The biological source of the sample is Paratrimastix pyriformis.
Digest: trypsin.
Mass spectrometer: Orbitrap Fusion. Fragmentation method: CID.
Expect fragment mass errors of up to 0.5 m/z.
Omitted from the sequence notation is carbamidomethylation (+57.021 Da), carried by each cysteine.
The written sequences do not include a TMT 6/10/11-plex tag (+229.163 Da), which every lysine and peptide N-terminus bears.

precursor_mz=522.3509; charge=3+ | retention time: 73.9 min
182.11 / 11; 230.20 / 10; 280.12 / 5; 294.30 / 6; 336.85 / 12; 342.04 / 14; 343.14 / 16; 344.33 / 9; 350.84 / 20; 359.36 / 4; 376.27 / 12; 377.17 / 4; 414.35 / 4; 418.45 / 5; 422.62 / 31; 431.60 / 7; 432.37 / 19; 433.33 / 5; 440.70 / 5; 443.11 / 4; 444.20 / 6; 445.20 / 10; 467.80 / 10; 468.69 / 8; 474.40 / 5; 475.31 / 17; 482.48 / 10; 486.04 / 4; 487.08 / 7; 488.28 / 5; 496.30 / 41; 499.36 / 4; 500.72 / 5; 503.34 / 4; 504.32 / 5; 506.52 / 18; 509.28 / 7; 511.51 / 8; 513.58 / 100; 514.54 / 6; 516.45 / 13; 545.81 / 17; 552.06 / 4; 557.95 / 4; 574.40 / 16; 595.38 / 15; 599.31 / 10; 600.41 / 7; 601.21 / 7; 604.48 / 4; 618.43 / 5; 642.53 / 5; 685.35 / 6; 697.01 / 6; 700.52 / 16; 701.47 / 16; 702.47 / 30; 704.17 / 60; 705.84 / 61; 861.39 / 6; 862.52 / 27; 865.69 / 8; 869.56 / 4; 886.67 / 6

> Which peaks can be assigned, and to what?
376.27 -> y1+, 475.31 -> y2+, 574.40 -> y3+, 702.47 -> y4+, 294.30 -> b1++, 700.52 -> b2+, 350.84 -> b2++, 432.37 -> b3++, 496.30 -> b4++, 545.81 -> b5++, 595.38 -> b6++, 516.45 -> precursor-H2O+++, 377.17 -> y1+ 13C

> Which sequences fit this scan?
KIYQVVK 99%

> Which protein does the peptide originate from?
Transmembrane 9 superfamily member (PAPYR_2327, A0ABQ8UQ47), residues 584 to 590.

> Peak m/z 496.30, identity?
The signal at m/z 496.30 is annotated b4++: the first 4 residues (KIYQ), charge 2+.